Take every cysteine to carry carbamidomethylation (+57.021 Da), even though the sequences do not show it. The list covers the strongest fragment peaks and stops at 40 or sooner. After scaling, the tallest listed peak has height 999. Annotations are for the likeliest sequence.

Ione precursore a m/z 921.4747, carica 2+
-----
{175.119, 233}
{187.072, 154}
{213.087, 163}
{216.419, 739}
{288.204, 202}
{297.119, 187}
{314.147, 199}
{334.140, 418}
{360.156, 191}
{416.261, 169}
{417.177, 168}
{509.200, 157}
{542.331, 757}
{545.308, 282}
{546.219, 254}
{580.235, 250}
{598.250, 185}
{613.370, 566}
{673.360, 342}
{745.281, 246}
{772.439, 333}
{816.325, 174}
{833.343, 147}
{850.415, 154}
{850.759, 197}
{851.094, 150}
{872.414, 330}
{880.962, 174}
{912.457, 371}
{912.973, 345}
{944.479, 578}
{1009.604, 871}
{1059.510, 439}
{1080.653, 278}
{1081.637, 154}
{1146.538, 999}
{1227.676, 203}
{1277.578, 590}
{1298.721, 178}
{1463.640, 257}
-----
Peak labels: 542.331 -> y5 | 613.370 -> y6 +A | 1009.604 -> y10 | 1080.653 -> y11 +A | 1227.676 -> y12 +M[Oxidation] | 1298.721 -> y13 +A | 314.147 -> b3 +QGQ | 833.343 -> b8 | 297.119 -> b3-NH3 | 598.250 -> b6-NH3 | 745.281 -> b7-NH3 | 816.325 -> b8-NH3 | 912.457 -> parent-H2O^2 | 912.973 -> parent-NH3^2
ID: QGQETAM[Oxidation]APSLVAPALNK
Probability: 90%
Modified residues: oxidation on M7; Precursor mass error: -0.2 ppm; Share of listed intensity explained: 37%; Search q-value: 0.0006; Protein: Microtubule-associated protein RP/EB family member 1 (MAPRE1, Q3ZBD9)

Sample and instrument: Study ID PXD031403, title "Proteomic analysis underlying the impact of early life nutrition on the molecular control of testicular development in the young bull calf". The biological source of the sample is Bos taurus. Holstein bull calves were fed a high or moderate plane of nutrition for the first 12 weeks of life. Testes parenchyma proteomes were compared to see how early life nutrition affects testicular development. Conditions of this sample: material: testes parenchyma. The digestion used trypsin. Instrument used: Q Exactive. Fragmentation used: HCD.